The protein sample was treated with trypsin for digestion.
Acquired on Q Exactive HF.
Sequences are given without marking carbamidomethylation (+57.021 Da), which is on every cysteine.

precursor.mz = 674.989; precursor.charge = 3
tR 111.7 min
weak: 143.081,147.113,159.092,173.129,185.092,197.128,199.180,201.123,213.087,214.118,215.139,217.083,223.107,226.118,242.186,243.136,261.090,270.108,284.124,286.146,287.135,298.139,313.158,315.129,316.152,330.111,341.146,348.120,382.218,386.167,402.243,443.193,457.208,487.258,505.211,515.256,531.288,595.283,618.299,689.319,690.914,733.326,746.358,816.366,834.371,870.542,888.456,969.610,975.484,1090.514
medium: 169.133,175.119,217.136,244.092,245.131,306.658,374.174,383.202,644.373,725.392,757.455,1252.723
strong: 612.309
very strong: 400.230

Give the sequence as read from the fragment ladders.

The precursor has m/z 674.989 and charge 3+, which gives a neutral mass of 2021.945 Da.

Here is the y series, read from the C-terminus and starting from water plus a proton (19.018):
y1 175.119: +156.101 = R
y3 400.230: +225.111 = possibly P + Q
y4 515.256: +115.026 = D
y5 612.309: +97.053 = P
y6 725.392: +113.083 = L/I
y7 888.456: +163.064 = Y
y8 975.484: +87.028 = S
y9 1090.514: +115.030 = D
The whole peptide (MH+) lies 932.44 above the last y ion, matching a gap of unknown composition

b series, read from the N-terminus, starting from a proton (1.007):
b2 245.131: +244.124 = possibly F + P, or L/I + M
b3 374.174: +129.043 = E
b4 487.258: +113.084 = L/I
b5 618.299: +131.041 = M
b6 733.326: +115.027 = D
b7 834.371: +101.045 = T

Joining the ladders at b 834.371 and y 1090.514: 99.07 = V

Combined: {244.124}ELMDTVDSYLPD{225.111}R. These steps give only the mass of each gap. Any L could be I.

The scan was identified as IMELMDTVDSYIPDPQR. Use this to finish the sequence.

IM weighs 244.125, for the gap of 244.124.
PQ weighs 225.111, for the gap of 225.111.
Peptide mass: 2021.944 Da (calculated).

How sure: firm, 99%
Identified fragments: 173.13 is TV-CO internal, 175.12 is y1, 185.09 is PD-CO internal, 201.12 is TV internal, 213.09 is PD internal, 217.08 is DT internal, 217.14 is a2, 226.12 is PQ internal, 245.13 is b2, 261.09 is ME internal, 298.14 is DTV-H2O internal, 306.66 is y5++, 316.15 is DTV internal, 330.11 is MDT-H2O internal, 341.15 is DPQ internal, 348.12 is MDT internal, 374.17 is b3, 382.22 is y3-H2O, 383.20 is y3-NH3, 400.23 is y3, 487.26 is b4, 505.21 is MELM internal, 515.26 is y4, 595.28 is y5-NH3, 612.31 is y5, 618.30 is b5, 725.39 is y6, 733.33 is b6, 816.37 is b7-H2O, 834.37 is b7, 888.46 is y7, 975.48 is y8, 1090.51 is y9
Probably mixed in: AGDAAAALKPGEVLLLENLR (3+), giving 244.09 is b3, 315.13 is b4, 386.17 is b5, 402.24 is y3, 531.29 is y4, 644.37 is y5, 757.46 is y6, 870.54 is y7, 969.61 is y8, 1252.72 is y11